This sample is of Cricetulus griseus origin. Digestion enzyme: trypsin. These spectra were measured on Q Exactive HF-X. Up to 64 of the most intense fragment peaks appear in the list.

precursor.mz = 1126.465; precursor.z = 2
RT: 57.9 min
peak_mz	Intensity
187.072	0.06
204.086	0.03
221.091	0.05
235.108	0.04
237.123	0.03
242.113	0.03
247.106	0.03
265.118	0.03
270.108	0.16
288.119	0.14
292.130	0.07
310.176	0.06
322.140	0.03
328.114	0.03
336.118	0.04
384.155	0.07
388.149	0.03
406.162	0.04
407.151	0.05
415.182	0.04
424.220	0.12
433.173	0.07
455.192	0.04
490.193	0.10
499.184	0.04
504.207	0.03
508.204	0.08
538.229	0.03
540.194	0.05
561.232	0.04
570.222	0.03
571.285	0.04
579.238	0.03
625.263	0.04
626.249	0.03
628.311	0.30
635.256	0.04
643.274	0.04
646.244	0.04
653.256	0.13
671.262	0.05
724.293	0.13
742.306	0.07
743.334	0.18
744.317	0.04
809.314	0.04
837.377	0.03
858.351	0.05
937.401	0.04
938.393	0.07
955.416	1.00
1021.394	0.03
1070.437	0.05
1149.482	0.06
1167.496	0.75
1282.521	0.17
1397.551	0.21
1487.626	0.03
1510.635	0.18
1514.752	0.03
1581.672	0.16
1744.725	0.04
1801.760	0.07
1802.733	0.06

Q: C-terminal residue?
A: Lysine, written K.

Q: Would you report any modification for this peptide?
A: Yes, list deamidation on N1.

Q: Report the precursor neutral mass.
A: By the relation M = (m/z − 1.00728) × 2, M is 2250.915 Da.

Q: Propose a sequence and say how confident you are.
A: N(deam)ATYGYALDDPDPDDGFNYK (confidence 0.99)

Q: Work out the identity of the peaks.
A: y2 310.18, y3 424.22, y4 571.29, y5 628.31, y6 743.33, y8 955.42, y9 1070.44, y10 1167.50, y11 1282.52, y12 1397.55, y13 1510.64, y14 1581.67, y15 1744.73, y16 1801.76, b2 187.07, b3 288.12, b5 508.20, b6 671.26, b7 742.31, y8-H2O 937.40, y8-NH3 938.39, y10-H2O 1149.48, b3-H2O 270.11, b4-H2O 433.17, b5-H2O 490.19, b6-H2O 653.26, b7-H2O 724.29, b8-H2O 837.38, a6 643.27, internal YG 221.09, internal YA 235.11, internal TY-CO 237.12, internal TY-H2O 247.11, internal TY 265.12, internal GYA 292.13, internal TYG 322.14, internal DDP 328.11, internal YGY 384.16, internal ALDD 415.18, internal YGYA 455.19, internal PDPDD 540.19, internal PDDGFN 646.24

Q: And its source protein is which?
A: Calumenin (Calu, A0A3L7IID9), residues 131 to 150.

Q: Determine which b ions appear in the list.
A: b2, b3, b5, b6 and b7.

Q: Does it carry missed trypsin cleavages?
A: The peptide contains none.